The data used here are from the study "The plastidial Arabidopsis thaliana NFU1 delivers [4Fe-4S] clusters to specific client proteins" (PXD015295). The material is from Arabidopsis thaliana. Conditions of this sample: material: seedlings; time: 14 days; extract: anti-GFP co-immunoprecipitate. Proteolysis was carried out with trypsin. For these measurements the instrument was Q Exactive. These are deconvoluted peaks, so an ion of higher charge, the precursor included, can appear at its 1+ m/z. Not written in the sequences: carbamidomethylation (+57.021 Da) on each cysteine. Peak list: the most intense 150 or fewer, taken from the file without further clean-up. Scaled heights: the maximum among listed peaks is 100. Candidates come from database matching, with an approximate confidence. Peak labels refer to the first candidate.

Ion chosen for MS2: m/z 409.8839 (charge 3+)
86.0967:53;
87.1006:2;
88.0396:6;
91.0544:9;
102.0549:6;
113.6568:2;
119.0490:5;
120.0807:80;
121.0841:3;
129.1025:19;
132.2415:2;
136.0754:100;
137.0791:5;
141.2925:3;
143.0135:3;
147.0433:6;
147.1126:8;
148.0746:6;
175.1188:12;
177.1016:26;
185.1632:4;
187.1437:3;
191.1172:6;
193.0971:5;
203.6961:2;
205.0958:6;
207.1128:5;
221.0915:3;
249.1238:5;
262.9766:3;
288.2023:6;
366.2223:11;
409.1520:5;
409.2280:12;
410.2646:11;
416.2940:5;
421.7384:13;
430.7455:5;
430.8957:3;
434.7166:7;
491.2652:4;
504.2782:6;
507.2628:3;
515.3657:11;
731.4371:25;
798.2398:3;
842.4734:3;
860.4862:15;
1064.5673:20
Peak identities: 175.1188: y1 | 288.2023: y2 | 416.2940: y3 | 515.3657: y4 | 731.4371: y6 | 366.2223: y6++ | 860.4862: y7 | 430.7455: y7++ | 504.2782: y8++ | 1064.5673: y9 | 221.0915: b2 | 842.4734: y7-H2O | 421.7384: y7-H2O++ | 193.0971: a2 | 177.1016: internal GF-CO | 205.0958: internal GF | 86.0967: imm(L/I) | 102.0549: imm(E) | 120.0807: imm(F) | 136.0754: imm(Y) | 87.1006: imm(L/I) 13C | 121.0841: imm(F) 13C | 137.0791: imm(Y) 13C
Proposed sequence: YGFESEVKLR 0.99
PTMs: none
Chemical formula: C56H86N14O17
Backbone bonds with an ion: 8 of 9
Observed mass: 1226.630 Da
Order not shown by the fragments: S5-E6